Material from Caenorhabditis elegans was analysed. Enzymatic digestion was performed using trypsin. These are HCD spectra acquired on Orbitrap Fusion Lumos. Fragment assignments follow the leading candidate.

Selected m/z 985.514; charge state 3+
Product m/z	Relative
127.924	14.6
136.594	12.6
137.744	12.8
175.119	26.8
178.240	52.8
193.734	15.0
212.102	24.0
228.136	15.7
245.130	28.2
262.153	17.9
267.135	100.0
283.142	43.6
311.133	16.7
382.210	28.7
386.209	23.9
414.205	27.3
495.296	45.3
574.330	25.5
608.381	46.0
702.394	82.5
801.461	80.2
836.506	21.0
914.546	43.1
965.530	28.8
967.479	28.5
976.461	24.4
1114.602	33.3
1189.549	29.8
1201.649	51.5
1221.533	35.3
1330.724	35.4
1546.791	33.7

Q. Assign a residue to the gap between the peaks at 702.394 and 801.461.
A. A residue mass of 99.068, that of valine (V), matches the observed gap of 99.067.

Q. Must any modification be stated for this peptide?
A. No, none to report.

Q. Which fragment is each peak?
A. 175.119 = y1+; 262.153 = y2+; 574.330 = y5+; 702.394 = y6+; 801.461 = y7+; 914.546 = y8+; 1201.649 = y11+; 1546.791 = y14+; 212.102 = b2+; 283.142 = b3+; 382.210 = b4+; 495.296 = b5+; 608.381 = b6+; 965.530 = b9+; 228.136 = int(VQ)

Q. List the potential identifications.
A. NPAVLILDEATSALDTESEALVQQALSR (prob. 0.99)